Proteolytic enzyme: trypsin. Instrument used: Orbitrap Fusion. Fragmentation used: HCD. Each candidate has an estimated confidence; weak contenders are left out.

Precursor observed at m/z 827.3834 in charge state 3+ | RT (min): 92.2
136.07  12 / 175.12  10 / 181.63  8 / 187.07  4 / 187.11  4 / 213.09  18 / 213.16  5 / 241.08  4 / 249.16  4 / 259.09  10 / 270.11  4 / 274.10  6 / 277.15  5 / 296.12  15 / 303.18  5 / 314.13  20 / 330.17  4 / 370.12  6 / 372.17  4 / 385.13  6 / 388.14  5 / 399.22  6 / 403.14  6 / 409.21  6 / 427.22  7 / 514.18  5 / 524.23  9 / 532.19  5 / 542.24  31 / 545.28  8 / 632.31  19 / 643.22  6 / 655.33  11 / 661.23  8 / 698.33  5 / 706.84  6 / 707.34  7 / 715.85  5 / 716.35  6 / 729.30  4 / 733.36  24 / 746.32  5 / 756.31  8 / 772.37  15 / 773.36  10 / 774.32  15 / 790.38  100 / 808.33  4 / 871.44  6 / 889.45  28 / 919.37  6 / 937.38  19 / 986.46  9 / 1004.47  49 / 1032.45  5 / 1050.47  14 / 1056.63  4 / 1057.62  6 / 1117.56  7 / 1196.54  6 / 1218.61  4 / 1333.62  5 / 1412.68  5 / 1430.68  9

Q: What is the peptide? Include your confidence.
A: SGEEEELYLPDTIDVGTSNQQR
Probability: 99%

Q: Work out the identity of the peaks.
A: 175.12 [y1]; 303.18 [y2]; 545.28 [y4]; 632.31 [y5]; 733.36 [y6]; 790.38 [y7]; 889.45 [y8]; 1004.47 [y9]; 1117.56 [y10]; 1218.61 [y11]; 1333.62 [y12]; 1430.68 [y13]; 715.85 [y13(2+)]; 274.10 [b3]; 403.14 [b4]; 532.19 [b5]; 661.23 [b6]; 774.32 [b7]; 937.38 [b8]; 1050.47 [b9]; 772.37 [y7-H2O]; 773.36 [y7-NH3]; 871.44 [y8-H2O]; 986.46 [y9-H2O]; 1412.68 [y13-H2O]; 706.84 [y13-H2O(2+)]; 707.34 [y13-NH3(2+)]; 385.13 [b4-H2O]; 514.18 [b5-H2O]; 643.22 [b6-H2O]; 756.31 [b7-H2O]; 919.37 [b8-H2O]; 1032.45 [b9-H2O]; 746.32 [a7]; 187.07 [internal GE]; 213.09 [internal PD]; 241.08 [internal EE-H2O]; 249.16 [internal LY-CO]; 259.09 [internal EE]; 277.15 [internal LY]; 296.12 [internal PDT-H2O]; 314.13 [internal PDT]; 330.17 [internal DTI]; 370.12 [internal EEE-H2O]; 372.17 [internal EEL]; 388.14 [internal EEE]; 427.22 [internal LPDT]; 542.24 [internal PDTID]; 136.07 [imm Y]; 716.35 [y13(2+) iso1]

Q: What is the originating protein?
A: Ras-related protein RABG3f (RABG3F, Q9LS94), residues 179 to 200.